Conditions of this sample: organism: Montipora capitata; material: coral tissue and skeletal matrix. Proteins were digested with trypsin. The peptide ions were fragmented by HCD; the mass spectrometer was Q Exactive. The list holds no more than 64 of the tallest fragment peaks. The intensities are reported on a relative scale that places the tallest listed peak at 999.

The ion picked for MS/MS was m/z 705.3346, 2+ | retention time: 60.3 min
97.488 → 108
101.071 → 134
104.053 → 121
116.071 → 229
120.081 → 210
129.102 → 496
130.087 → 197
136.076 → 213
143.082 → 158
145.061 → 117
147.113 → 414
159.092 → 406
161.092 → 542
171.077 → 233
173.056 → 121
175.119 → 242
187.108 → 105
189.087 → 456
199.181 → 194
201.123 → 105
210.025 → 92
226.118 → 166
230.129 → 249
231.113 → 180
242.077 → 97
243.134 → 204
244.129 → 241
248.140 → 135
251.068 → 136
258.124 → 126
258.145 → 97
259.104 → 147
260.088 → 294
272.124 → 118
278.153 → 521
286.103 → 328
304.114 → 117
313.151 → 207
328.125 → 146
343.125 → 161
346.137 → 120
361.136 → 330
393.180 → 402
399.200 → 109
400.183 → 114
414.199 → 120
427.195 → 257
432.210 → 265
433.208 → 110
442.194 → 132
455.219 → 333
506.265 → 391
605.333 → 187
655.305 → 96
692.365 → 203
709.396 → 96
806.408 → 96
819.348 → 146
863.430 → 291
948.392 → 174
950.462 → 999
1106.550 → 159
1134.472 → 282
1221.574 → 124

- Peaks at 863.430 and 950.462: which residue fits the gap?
  Taking the difference yields 87.032, in agreement with serine (S), residue mass 87.032.

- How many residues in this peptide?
  It contains 14 residues.

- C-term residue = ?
  It is lysine (K).

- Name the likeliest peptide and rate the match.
  TSDGVSGNSVLDMK
Probability: 99%

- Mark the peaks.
  104.053 imm. M | 129.102 y1-H2O | 130.087 y1-NH3 | 145.061 internal-SG | 147.113 y1 | 161.092 a2 | 171.077 b2-H2O | 173.056 internal-DG | 187.108 internal-VS | 189.087 b2 | 226.118 internal-GVS-H2O | 242.077 internal-SDG-H2O | 244.129 internal-GVS | 259.104 internal-SGN | 260.088 internal-SDG | 272.124 internal-DGV | 278.153 y2 | 286.103 b3-H2O | 304.114 b3 | 343.125 b4-H2O | 346.137 internal-SGNS | 361.136 b4 | 393.180 y3 | 442.194 b5-H2O | 506.265 y4 | 605.333 y5 | 692.365 y6 | 806.408 y7 | 863.430 y8 | 950.462 y9 | 1106.550 y11 | 1221.574 y12

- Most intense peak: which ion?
  The peak at m/z 950.462 comes from y9, that is, the last 9 residues (SGNSVLDMK), charge 1+.

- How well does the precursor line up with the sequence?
  The m/z calculates to 705.3325, so the error is +3.0 ppm.

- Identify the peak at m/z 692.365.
  You are looking at y6 at m/z 692.365, which corresponds to the last 6 residues (SVLDMK), charge 1+.